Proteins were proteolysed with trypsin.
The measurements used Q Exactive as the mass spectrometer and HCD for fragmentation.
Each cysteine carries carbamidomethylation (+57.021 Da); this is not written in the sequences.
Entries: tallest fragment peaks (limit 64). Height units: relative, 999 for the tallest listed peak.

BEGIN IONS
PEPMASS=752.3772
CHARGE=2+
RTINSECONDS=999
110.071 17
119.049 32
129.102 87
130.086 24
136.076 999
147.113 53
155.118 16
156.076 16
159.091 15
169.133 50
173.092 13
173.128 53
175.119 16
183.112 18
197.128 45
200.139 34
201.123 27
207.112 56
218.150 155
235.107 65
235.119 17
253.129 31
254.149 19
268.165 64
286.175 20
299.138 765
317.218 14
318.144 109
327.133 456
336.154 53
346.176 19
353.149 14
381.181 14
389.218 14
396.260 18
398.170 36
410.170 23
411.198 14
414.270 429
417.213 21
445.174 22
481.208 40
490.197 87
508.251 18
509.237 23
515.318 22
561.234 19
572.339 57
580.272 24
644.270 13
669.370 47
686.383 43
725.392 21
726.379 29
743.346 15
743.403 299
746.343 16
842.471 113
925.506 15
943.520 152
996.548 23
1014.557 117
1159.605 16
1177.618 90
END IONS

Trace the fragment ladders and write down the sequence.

The precursor has m/z 752.3772 and charge 2+, which gives a neutral mass of 1502.740 Da.

y ladder from the C-terminus, baseline water + proton = 19.018:
y1 147.113: +128.095 = K
y2 218.150: +71.037 = A
y3 317.218: +99.068 = V
y4 414.270: +97.052 = P
y5 515.318: +101.048 = T
y6 572.339: +57.021 = G
y7 686.383: +114.044 = N
y8 743.403: +57.020 = G
y9 842.471: +99.068 = V
y10 943.520: +101.049 = T
y11 1014.557: +71.037 = A
y12 1177.618: +163.061 = Y
Subtracting the last y ion from MH+: 326.13 = maybe Y + Y

b series (read from the N-terminus; start 1.007, a proton):
b2 327.133: +326.126 = maybe Y + Y
b3 490.197: +163.064 = Y
b4 561.234: +71.037 = A

These steps get as far as <gap 326.126>YATVGNGTPVAK, leaving the gaps open.

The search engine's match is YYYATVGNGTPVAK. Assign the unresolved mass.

326.126 Da is YY, whose residues add up to 326.127.
The whole peptide comes to 1502.741 Da, against 1502.740 measured.

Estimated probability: 99%
Peak identities: 129.102 y1-H2O+, 130.086 y1-NH3+, 136.076 imm Y, 147.113 y1+, 169.133 int(PV-CO), 173.092 int(AT), 197.128 int(PV), 200.139 y2-H2O+, 201.123 y2-NH3+, 207.112 int(YA-CO), 218.150 y2+, 235.107 int(YA), 268.165 int(PVA), 299.138 a2+, 317.218 y3+, 318.144 int(YAT-H2O), 327.133 b2+, 336.154 int(YAT), 396.260 y4-H2O+, 398.170 int(YYA), 414.270 y4+, 490.197 b3+, 515.318 y5+, 561.234 b4+, 572.339 y6+, 644.270 b5-H2O+, 686.383 y7+, 725.392 y8-H2O+, 726.379 y8-NH3+, 743.403 y8+, 842.471 y9+, 925.506 y10-H2O+, 943.520 y10+, 996.548 y11-H2O+, 1014.557 y11+, 1159.605 y12-H2O+, 1177.618 y12+